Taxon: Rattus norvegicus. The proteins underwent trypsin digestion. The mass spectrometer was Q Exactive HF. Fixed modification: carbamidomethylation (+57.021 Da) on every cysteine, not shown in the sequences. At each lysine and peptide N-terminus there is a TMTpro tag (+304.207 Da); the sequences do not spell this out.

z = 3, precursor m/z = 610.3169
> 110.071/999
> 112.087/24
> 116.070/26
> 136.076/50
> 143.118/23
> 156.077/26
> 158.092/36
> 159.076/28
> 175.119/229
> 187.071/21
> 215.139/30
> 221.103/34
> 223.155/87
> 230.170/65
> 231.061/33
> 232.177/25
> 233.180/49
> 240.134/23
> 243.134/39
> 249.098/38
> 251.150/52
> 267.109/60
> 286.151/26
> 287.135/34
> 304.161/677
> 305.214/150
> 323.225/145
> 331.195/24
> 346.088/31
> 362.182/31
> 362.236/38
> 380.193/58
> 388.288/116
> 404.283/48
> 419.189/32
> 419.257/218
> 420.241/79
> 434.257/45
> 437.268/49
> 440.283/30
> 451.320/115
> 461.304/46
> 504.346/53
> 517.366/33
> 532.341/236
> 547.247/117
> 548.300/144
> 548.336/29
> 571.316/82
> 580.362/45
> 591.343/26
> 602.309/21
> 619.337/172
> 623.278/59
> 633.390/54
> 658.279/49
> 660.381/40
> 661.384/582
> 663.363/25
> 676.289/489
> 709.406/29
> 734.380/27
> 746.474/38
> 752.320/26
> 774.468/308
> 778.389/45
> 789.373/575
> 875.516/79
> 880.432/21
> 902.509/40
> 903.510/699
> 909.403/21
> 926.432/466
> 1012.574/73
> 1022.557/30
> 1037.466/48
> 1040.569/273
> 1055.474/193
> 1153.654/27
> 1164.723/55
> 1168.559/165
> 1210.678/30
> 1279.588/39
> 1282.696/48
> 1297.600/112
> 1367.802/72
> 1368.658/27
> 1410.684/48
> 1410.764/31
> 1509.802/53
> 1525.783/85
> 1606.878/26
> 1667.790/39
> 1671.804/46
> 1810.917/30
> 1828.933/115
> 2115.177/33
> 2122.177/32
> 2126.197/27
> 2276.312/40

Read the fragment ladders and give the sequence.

The precursor has m/z 610.3169 and charge 3+, which gives a neutral mass of 1827.929 Da.

y series, reading in from the C-terminus, initial value water plus a proton (19.018):
y1 175.119: +156.101 = R
y2 304.161: +129.042 = E
y3 419.189: +115.028 = D
y4 547.247: +128.058 = Q
y5 676.289: +129.042 = E
y6 789.373: +113.084 = L/I
y7 926.432: +137.059 = H
y8 1055.474: +129.042 = E
y9 1168.559: +113.085 = L/I
y10 1297.600: +129.041 = E
y11 1410.684: +113.084 = L/I
From the last y ion to the intact peptide (MH+): 418.25 = N with the terminal +304.21

b series read N-terminus first; origin at a proton (1.007):
b1 419.257: +418.250 = N with the terminal +304.21
b2 532.341: +113.084 = L/I
b3 661.384: +129.043 = E
b4 774.468: +113.084 = L/I
b5 903.510: +129.042 = E
b6 1040.569: +137.059 = H
b7 1153.654: +113.085 = L/I
b8 1282.696: +129.042 = E
b9 1410.764: +128.068 = Q
b10 1525.783: +115.019 = D
Delta mass, final b ion to full peptide (MH+ minus water): 285.14 = a gap (could be E + R, or V + W, in either order)

NIELEHIEQDER is the matched peptide, and its calculated mass is 1827.929 Da. The masses do not tell L from I, so that choice is not read from the ladders.

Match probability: 99%
Matched peaks:
110.071,immonium H
112.087,immonium R-NH3
158.092,y1-NH3
175.119,y1
215.139,IE-CO internal
223.155,HI-CO internal
243.134,IE internal
249.098,EH-H2O internal
251.150,HI internal
267.109,EH internal
286.151,y2-H2O
287.135,y2-NH3
304.161,y2
305.214,cleaved tag
362.182,LEH-H2O internal
380.193,LEH internal
419.189,y3
419.257,b1
504.346,a2
532.341,b2
547.247,y4
633.390,a3
658.279,y5-H2O
661.384,b3
676.289,y5
746.474,a4
774.468,b4
789.373,y6
875.516,a5
903.510,b5
909.403,y7-NH3
926.432,y7
1012.574,a6
1022.557,b6-H2O
1037.466,y8-H2O
1040.569,b6
1055.474,y8
1153.654,b7
1168.559,y9
1279.588,y10-H2O
1282.696,b8
1297.600,y10
1410.684,y11
1410.764,b9
1525.783,b10
1828.933,precursor